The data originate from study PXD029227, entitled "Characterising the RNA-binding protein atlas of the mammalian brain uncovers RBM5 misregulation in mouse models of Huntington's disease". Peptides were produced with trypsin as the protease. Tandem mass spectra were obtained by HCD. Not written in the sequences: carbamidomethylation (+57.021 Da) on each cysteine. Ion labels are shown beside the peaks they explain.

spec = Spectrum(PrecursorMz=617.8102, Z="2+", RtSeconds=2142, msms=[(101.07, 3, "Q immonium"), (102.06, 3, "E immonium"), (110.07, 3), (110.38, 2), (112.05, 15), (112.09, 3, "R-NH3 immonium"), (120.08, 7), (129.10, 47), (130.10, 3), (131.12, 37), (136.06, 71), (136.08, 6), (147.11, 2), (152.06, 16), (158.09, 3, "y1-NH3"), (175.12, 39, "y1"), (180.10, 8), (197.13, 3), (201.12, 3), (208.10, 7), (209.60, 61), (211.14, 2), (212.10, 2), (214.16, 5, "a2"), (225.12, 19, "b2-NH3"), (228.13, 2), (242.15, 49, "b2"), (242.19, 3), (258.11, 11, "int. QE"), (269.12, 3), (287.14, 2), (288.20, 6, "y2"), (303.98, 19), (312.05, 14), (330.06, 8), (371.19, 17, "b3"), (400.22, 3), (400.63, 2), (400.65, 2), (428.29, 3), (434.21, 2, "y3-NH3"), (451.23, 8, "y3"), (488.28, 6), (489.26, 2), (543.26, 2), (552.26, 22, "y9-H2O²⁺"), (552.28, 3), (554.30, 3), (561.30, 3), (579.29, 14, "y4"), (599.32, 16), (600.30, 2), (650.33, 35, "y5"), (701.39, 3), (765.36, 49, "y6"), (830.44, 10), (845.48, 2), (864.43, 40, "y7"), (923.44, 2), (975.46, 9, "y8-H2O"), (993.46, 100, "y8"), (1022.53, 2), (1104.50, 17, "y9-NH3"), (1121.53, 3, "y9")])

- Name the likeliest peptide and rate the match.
  IQEVDAQM[+31.9898]LR
Estimated probability: 0.90

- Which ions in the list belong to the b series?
  b2 and b3.

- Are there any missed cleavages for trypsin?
  Zero missed sites.